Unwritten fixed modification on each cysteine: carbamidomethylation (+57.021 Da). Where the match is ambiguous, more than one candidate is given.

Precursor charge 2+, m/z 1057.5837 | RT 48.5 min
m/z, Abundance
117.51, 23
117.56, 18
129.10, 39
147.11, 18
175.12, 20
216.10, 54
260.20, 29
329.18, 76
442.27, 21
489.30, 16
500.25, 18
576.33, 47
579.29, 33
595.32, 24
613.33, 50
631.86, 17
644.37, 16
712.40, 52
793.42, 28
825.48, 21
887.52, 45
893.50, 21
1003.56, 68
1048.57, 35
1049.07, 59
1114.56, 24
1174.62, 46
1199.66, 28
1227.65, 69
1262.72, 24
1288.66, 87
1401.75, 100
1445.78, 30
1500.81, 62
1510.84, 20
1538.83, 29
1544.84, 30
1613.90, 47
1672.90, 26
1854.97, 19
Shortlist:
1) TNLLQVCERIPTISTQLK [99%]
Elemental formula: C91H160N26O29S
Theoretical neutral mass: 2113.1565 Da
Mass error: -1.7 ppm
Share of listed intensity explained: 49%
Neutral mass: 2113.153 Da
Marked peaks:
b3 329.18
b10 1227.65
p-NH3(2+) 1049.07
b2 216.10
y5 576.33
y8 887.52
y1-H2O 129.10
p-H2O(2+) 1048.57
y13 1544.84
y12 1445.78
b13 1538.83
y2 260.20
a10 1199.66
y14 1672.90
b9 1114.56
y15(2+) 893.50
b4 442.27
a13 1510.84
b16 1854.97
y1 147.11
y4 489.30

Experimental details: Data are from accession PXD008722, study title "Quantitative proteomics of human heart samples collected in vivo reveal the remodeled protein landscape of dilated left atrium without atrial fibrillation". Sample source (organism): Homo sapiens. Experimental condition: material: right atrium biopsy; clinical group: mitral valve regurgitation; fraction: 5. The proteins underwent trypsin digestion. Precursors were fragmented using HCD; instrument: Q Exactive.